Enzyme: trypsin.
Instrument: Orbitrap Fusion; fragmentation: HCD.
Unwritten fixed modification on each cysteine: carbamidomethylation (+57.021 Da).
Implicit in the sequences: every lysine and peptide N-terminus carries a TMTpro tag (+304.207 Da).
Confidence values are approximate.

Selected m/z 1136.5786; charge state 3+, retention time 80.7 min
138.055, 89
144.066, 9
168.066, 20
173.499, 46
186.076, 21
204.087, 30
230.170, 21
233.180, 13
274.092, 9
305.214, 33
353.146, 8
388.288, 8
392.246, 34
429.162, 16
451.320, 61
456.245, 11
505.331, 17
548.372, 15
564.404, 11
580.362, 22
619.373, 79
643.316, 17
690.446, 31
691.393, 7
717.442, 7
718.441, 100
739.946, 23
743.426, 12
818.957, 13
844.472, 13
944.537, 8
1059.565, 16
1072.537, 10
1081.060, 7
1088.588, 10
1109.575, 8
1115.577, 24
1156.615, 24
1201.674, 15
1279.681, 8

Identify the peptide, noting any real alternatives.
SINVPESGLPSEDFTNM(+15.99)LPSQTYEK [confident]

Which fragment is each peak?
718.441 is b4, 619.373 is b3, 451.320 is y1, 392.246 is b1, 305.214 is whole tag, 690.446 is a4, 1156.615 is y7, 580.362 is y2, 505.331 is b2, 1059.565 is y6, 429.162 is internal-PSED, 1201.674 is b9, 844.472 is y4, 743.426 is y3, 1088.588 is b8, 944.537 is b6

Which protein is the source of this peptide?
Rho guanine nucleotide exchange factor 33 (Arhgef33, A0ABK0L5X8), residues 150 to 174; it is shared, with other genes numbering 1.

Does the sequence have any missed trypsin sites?
No.